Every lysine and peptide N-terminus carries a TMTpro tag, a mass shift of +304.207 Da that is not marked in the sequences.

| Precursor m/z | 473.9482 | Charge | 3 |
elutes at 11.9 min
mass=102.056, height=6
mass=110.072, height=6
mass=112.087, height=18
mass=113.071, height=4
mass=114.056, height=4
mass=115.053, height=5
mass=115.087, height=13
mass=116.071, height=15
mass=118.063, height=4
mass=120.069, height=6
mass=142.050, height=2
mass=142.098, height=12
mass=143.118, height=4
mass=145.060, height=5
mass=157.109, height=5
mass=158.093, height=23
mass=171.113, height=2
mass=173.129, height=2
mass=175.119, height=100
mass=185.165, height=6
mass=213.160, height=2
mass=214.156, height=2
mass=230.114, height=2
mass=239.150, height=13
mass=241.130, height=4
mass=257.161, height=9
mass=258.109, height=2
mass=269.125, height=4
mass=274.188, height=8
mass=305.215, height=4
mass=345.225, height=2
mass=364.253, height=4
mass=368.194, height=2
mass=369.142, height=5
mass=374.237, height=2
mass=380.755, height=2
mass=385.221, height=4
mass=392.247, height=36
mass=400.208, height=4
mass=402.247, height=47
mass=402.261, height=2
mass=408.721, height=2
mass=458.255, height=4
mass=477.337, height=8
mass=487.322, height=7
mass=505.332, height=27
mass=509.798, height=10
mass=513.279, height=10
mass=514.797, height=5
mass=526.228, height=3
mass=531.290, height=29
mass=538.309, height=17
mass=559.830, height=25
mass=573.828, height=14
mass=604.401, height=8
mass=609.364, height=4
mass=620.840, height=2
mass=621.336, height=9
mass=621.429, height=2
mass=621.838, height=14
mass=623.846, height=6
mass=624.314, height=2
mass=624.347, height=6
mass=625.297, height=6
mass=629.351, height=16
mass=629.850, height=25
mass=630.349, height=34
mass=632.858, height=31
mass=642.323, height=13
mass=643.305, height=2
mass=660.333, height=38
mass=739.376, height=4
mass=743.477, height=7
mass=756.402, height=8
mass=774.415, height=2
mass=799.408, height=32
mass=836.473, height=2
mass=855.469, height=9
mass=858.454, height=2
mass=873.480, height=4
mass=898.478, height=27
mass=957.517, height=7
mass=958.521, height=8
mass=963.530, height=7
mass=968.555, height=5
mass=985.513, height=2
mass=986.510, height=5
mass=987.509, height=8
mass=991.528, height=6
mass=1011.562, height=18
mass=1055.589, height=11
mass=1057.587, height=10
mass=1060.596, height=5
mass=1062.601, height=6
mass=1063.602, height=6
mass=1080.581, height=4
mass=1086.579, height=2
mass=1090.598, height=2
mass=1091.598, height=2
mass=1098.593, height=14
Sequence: SIVREEGAVR
Reliability: very strong
PTMs: only the fixed ones
Precursor mass error: +4.3 ppm
Residues the ladder does not order: none
Peaks accounted for:
- Imm-E, 102.06
- Imm-R-NH3, 112.09
- internal AV-CO, 143.12
- y1-H2O, 157.11
- y1-NH3, 158.09
- internal AV, 171.11
- y1, 175.12
- internal IV-CO, 185.17
- internal IV, 213.16
- y2-NH3, 257.16
- internal EGA, 258.11
- y2, 274.19
- tag ion, 305.22
- y3, 345.23
- a1, 364.25
- b4 2+, 380.76
- y4-NH3, 385.22
- b1, 392.25
- y7-NH3 2+, 400.21
- y4, 402.25
- y7 2+, 408.72
- y8 2+, 458.26
- a2, 477.34
- b2-H2O, 487.32
- b2, 505.33
- b6 2+, 509.80
- y5-H2O, 513.28
- y9 2+, 514.80
- y5, 531.29
- b7 2+, 538.31
- b8 2+, 573.83
- b3, 604.40
- y6-H2O, 642.32
- y6-NH3, 643.31
- y6, 660.33
- b4-NH3, 743.48
- y7-NH3, 799.41
- y8-NH3, 898.48
- y9-NH3, 1011.56

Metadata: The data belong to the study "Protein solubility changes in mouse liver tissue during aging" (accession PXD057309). The sample under study is from Mus musculus. Sample conditions: run type: fraction series; material: liver; fraction: 22. Peptides were produced with trypsin as the protease. Fragmentation by HCD; spectra measured on Orbitrap Exploris 480.